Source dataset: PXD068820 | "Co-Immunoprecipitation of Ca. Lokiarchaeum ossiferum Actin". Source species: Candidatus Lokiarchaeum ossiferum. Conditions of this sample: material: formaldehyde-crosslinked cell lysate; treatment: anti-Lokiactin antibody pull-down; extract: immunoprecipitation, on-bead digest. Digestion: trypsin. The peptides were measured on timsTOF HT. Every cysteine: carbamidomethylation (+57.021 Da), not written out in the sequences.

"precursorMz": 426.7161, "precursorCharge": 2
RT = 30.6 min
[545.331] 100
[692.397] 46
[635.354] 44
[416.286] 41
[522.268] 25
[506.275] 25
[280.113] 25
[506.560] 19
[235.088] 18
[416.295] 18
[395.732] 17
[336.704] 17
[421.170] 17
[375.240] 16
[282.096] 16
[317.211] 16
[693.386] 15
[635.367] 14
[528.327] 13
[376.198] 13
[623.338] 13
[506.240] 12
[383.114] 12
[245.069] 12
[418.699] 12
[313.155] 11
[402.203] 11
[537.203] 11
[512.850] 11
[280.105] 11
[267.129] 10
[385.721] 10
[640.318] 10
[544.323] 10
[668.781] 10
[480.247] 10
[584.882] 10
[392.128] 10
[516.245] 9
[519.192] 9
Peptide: CFEVAVK - 0.90
PTMs: only the fixed ones
Monoisotopic mass: 851.4211 Da
Precursor error: -4.1 ppm
Bond coverage: 3 of 6
Taxon: Candidatus Lokiarchaeum
Order not shown by the fragments: V4-K7
Peak assignments: y5 at 545.331, y6 at 692.397, y4 at 416.286, a2 at 280.113